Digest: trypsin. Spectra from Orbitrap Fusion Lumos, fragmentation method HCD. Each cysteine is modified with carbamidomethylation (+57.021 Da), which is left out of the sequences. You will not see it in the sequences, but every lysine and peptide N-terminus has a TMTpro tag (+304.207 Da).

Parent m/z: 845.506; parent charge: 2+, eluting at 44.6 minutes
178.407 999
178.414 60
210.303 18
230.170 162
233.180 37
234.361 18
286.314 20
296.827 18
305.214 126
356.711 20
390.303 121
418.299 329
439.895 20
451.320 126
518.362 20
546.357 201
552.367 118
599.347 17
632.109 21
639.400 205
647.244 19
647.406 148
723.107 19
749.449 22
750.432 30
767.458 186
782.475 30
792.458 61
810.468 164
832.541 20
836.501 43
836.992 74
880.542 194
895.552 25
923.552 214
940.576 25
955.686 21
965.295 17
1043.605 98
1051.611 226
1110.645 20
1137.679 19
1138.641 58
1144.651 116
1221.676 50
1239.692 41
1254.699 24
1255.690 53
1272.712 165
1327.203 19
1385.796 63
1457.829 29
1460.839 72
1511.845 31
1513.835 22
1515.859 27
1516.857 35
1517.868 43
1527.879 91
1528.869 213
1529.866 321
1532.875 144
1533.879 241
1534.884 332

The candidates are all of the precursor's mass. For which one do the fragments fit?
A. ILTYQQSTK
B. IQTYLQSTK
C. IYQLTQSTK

Candidate B: IQTYLQSTK. b and y ion matches: 10 for A, 16 for B and 10 for C.

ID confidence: 99%
Identified fragments:
305.214  tag ion
390.303  a1
418.299  b1
451.320  y1
518.362  a2
546.357  b2
552.367  y2
639.400  y3
647.406  b3
749.449  y4-H2O
750.432  y4-NH3
767.458  y4
782.475  a4
792.458  b4-H2O
810.468  b4
836.501  prec-H2O++
836.992  prec-NH3++
880.542  y5
895.552  a5
923.552  b5
1043.605  y6
1051.611  b6
1110.645  a7
1138.641  b7
1144.651  y7
1221.676  b8-H2O
1239.692  b8
1254.699  y8-H2O
1255.690  y8-NH3
1272.712  y8